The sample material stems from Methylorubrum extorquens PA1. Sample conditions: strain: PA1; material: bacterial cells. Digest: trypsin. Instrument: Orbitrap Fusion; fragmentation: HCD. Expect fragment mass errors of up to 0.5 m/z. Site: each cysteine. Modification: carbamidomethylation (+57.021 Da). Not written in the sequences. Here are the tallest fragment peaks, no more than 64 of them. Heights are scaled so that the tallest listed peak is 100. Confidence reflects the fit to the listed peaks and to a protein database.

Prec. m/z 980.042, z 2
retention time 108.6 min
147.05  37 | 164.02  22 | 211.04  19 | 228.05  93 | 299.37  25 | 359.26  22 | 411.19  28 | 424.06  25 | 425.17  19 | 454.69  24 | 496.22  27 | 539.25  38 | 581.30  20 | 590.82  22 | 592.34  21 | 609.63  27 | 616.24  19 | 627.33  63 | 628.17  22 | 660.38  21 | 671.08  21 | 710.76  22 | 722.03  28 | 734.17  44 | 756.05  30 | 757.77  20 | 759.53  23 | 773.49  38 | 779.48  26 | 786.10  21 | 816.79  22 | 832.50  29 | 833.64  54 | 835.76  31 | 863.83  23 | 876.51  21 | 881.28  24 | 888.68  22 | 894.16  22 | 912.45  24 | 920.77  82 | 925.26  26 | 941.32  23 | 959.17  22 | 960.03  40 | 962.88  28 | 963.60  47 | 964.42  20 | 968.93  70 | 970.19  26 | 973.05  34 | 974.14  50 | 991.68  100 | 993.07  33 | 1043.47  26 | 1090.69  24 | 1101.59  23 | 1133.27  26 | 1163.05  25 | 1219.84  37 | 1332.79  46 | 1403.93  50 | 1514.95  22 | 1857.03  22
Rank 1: LNAEQALEVAFLTAELVK, confident
Chemical formula: C89H147N21O28
Share of listed intensity explained: 39%
Bonds covered: 12 of 17
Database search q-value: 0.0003
Observed mass: 1958.069 Da
Order not shown by the fragments: L1-N2, E4-Q5, T13-E15, L16-V17
Labelled peaks:
147.05  37 [y1] | 164.02  22 [?] | 211.04  19 [b2-NH3] | 228.05  93 [b2] | 299.37  25 [b3] | 359.26  22 [y3] | 411.19  28 [b4-NH3] | 424.06  25 [?] | 425.17  19 [?] | 454.69  24 [?] | 496.22  27 [y9²⁺] | 539.25  38 [b5-NH3] | 581.30  20 [?] | 590.82  22 [?] | 592.34  21 [?] | 609.63  27 [?] | 616.24  19 [?] | 627.33  63 [b6] | 628.17  22 [b6+i] | 660.38  21 [y6] | 671.08  21 [?] | 710.76  22 [?] | 722.03  28 [?] | 734.17  44 [?] | 756.05  30 [?] | 757.77  20 [?] | 759.53  23 [?] | 773.49  38 [y7] | 779.48  26 [?] | 786.10  21 [?] | 816.79  22 [?] | 832.50  29 [?] | 833.64  54 [?] | 835.76  31 [?] | 863.83  23 [?] | 876.51  21 [?] | 881.28  24 [?] | 888.68  22 [?] | 894.16  22 [?] | 912.45  24 [?] | 920.77  82 [y8] | 925.26  26 [?] | 941.32  23 [?] | 959.17  22 [?] | 960.03  40 [?] | 962.88  28 [?] | 963.60  47 [?] | 964.42  20 [?] | 968.93  70 [?] | 970.19  26 [?] | 973.05  34 [?] | 974.14  50 [?] | 991.68  100 [y9] | 993.07  33 [?] | 1043.47  26 [?] | 1090.69  24 [y10] | 1101.59  23 [?] | 1133.27  26 [?] | 1163.05  25 [?] | 1219.84  37 [y11] | 1332.79  46 [y12] | 1403.93  50 [y13] | 1514.95  22 [y14-NH3] | 1857.03  22 [?]